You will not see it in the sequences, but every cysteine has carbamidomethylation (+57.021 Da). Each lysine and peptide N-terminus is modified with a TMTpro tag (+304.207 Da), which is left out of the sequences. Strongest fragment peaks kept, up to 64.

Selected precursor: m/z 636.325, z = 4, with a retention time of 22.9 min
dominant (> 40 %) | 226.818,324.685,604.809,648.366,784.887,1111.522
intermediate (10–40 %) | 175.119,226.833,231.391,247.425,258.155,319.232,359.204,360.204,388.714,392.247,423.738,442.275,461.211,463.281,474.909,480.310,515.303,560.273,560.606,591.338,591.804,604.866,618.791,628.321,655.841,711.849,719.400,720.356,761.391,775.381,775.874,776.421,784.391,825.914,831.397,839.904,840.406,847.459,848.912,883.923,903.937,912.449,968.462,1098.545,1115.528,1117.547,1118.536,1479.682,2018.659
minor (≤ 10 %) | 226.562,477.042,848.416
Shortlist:
- SAQGAGAQQT[Formyl]QGGGQRPDSRPR (strong, 90%)
Chemical formula: C95[13C]7H169N37[15N]2O37
Theoretical neutral mass: 2541.2717 Da
Explained intensity: 45%
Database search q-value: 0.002
From protein: ATP-dependent RNA helicase (rhlB, Q6MHS8)
Taxon: Bdellovibrio bacteriovorus
Order not shown by the fragments: G12-D18, S19-P21
Explained peaks: 175.12: y(1); 515.30: y(4); 258.16: y(4)^2; 591.80: y(11)^2; 655.84: y(12)^2; 720.36: y(13)^2; 784.39: y(14)^2; 848.42: y(15)^2; 883.92: y(16)^2; 912.45: y(17)^2; 392.25: b(1); 463.28: b(2); 591.34: b(3); 648.37: b(4); 719.40: b(5); 776.42: b(6); 847.46: b(7); 711.85: y(13)-NH3^2; 775.38: y(14)-H2O^2; 775.87: y(14)-NH3^2; 839.90: y(15)-NH3^2; 903.94: y(17)-NH3^2; 784.89: y(14)^2 isotope; 840.41: y(15)-NH3^2 isotope

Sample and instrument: Digestion protease: trypsin. MS instrument: Orbitrap Fusion Lumos.